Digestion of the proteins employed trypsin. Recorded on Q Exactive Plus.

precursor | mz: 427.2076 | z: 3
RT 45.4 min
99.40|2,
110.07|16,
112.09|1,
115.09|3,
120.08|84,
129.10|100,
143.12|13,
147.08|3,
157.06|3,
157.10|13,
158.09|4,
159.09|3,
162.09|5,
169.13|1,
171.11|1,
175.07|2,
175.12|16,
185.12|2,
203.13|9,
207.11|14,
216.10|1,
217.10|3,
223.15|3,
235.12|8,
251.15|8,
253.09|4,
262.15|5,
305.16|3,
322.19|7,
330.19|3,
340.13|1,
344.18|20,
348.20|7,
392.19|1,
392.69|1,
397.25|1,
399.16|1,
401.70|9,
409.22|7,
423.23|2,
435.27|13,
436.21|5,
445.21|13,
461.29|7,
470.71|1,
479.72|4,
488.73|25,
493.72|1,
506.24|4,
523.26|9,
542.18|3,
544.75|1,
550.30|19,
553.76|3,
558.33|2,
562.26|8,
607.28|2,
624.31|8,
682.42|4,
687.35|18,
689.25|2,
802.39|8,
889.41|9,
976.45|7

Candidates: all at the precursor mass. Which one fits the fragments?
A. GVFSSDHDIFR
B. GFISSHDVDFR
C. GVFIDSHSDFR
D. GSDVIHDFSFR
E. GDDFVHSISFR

Option A.

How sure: secure, 99%
Matched peaks: 110.07 -> Imm-H; 112.09 -> Imm-R-NH3; 120.08 -> Imm-F; 129.10 -> a2+; 147.08 -> internal SS-CO; 157.06 -> internal SS-H2O; 157.10 -> b2+; 158.09 -> y1-NH3+; 175.07 -> internal SS; 175.12 -> y1+; 253.09 -> internal DH; 305.16 -> y2-NH3+; 322.19 -> y2+; 340.13 -> internal SDH; 344.18 -> y5++; 392.69 -> y6-H2O++; 401.70 -> y6++; 435.27 -> y3+; 436.21 -> y7-H2O++; 445.21 -> y7++; 470.71 -> b9-H2O++; 488.73 -> y8++; 550.30 -> y4+; 562.26 -> y9++; 687.35 -> y5+; 802.39 -> y6+; 889.41 -> y7+; 976.45 -> y8+